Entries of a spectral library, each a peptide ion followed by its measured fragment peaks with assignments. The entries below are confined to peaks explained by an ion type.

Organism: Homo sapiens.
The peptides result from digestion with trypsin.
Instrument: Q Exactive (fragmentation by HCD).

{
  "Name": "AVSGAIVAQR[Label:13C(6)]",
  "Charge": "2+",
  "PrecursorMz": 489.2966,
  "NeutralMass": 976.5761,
  "ions": [[101.072,8.9,"immonium Q"],[129.068,3.2,"internal-GA"],[143.118,92.9,"a_2"],[145.061,4.7,"internal-SG"],[171.114,37.7,"b_2"],[181.140,15.1,"y_1"],[187.108,7.6,"internal-VS"],[216.098,18.3,"internal-SGA"],[292.171,5.0,"y_2-NH3"],[380.236,12.7,"y_3"],[479.305,38.9,"y_4"],[592.389,24.6,"y_5"],[663.422,11.3,"y_6"],[720.450,26.8,"y_7"],[807.481,100.0,"y_8"]]
}
Estimated confidence: 0.99

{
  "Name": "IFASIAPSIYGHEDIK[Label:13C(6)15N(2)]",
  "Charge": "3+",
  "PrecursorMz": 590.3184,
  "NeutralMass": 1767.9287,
  "ions": [[102.056,11.3,"immonium E"],[120.081,100.0,"immonium F"],[136.076,10.2,"immonium Y"],[137.117,7.7,"y_1-H2O"],[155.128,11.8,"y_1"],[173.129,11.1,"internal-SI-CO"],[185.093,6.5,"internal-PS"],[191.118,7.9,"internal-FA-CO"],[201.124,16.6,"internal-SI"],[219.113,8.1,"internal-FA"],[233.165,64.6,"a_2"],[254.151,27.0,"internal-ASI-H2O"],[261.161,28.3,"b_2"],[268.212,22.0,"y_2"],[272.161,20.7,"internal-ASI"],[288.135,6.4,"internal-FAS-H2O"],[306.145,6.0,"internal-FAS"],[332.197,4.6,"b_3"],[343.198,6.1,"internal-ASIA"],[401.220,5.3,"b_4-H2O"],[439.159,4.2,"internal-GHED"],[583.801,26.3,"y_10^2"],[619.321,13.1,"y_11^2"],[649.341,5.6,"y_5"],[706.363,13.5,"y_6"],[828.438,14.9,"y_15^2"],[869.425,21.0,"y_7"],[982.505,5.2,"y_8"],[1069.542,10.5,"y_9"],[1166.596,42.8,"y_10"],[1237.635,9.4,"y_11"]]
}
Estimated confidence: 0.99